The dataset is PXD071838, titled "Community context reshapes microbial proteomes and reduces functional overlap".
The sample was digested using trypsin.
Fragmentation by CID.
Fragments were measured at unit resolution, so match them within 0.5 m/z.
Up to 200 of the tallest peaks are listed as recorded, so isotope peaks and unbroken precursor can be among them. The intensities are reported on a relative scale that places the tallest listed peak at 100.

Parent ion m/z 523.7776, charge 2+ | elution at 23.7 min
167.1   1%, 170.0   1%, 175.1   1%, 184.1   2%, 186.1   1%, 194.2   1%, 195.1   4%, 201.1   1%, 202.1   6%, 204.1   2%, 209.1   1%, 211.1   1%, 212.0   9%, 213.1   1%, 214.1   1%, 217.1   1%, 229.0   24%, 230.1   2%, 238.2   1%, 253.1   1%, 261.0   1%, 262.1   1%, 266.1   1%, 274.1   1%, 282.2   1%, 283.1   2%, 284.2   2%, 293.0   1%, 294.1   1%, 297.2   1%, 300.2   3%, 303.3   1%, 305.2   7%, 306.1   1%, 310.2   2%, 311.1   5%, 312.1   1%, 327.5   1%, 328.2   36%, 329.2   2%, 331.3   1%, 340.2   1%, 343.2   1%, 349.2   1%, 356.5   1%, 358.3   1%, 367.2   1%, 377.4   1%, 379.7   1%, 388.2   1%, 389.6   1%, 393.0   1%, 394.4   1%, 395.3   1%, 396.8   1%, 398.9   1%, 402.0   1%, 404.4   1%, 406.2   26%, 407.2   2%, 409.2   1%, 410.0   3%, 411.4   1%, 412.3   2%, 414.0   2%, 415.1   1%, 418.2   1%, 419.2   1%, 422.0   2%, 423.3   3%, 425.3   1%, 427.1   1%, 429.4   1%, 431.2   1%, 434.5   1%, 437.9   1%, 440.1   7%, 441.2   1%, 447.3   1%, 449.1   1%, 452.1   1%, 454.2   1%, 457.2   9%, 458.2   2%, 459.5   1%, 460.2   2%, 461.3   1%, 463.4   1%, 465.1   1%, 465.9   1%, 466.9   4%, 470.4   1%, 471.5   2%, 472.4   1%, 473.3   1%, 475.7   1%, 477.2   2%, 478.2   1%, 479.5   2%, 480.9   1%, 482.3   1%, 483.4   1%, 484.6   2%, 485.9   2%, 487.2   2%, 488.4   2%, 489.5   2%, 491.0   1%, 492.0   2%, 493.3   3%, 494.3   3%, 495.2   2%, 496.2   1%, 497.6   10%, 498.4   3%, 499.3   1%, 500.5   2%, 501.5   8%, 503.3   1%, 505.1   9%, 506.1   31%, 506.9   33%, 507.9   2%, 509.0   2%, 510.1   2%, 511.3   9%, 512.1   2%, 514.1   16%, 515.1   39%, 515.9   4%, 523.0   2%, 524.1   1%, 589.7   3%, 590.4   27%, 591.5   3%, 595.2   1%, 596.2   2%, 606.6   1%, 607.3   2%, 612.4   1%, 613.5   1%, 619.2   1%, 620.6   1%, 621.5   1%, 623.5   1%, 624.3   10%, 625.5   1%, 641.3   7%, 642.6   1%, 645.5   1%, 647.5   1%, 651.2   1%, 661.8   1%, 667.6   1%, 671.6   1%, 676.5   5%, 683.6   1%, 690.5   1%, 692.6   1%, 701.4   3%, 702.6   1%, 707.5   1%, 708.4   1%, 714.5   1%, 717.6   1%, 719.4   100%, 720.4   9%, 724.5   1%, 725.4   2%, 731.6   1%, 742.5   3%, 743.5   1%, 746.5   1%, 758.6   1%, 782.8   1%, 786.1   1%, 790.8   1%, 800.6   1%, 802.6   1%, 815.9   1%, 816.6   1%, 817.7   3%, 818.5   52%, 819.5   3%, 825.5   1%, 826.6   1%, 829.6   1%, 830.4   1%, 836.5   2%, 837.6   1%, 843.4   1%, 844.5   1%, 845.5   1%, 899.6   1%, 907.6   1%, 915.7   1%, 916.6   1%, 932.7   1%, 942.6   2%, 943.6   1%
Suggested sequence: NNVEAITTGK (confident, 99%)
Modifications: none
Monoisotopic mass: 1045.5404 Da
Error: +0.2 ppm
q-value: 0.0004
Protein match: CoA-substrate-specific enzyme activase, putative (SAMN02745229_01675, A0A1M5YTH3)
Observed mass: 1045.541 Da
Stretches of unproven order: A5-I6, T8-K10
Peak labels:
719.4: y7
818.5: y8
515.1: prec-H2O²⁺
328.2: b3
590.4: y6
406.2: y4
229.0: b2
624.3: b6-NH3
457.2: b4
720.4: y7 13C
511.3: b5-NH3
212.0: b2-NH3
440.1: b4-NH3
641.3: b6
305.2: y3
311.1: b3-NH3
466.9: y9²⁺
819.5: y8 13C
300.2: a3
701.4: y7-H2O
742.5: b7
591.5: y6 13C
458.2: b4 13C
310.2: b3-H2O
512.1: b5-NH3 13C
407.2: y4 13C
625.5: b6-NH3 13C
441.2: b4-NH3 13C
743.5: b7 13C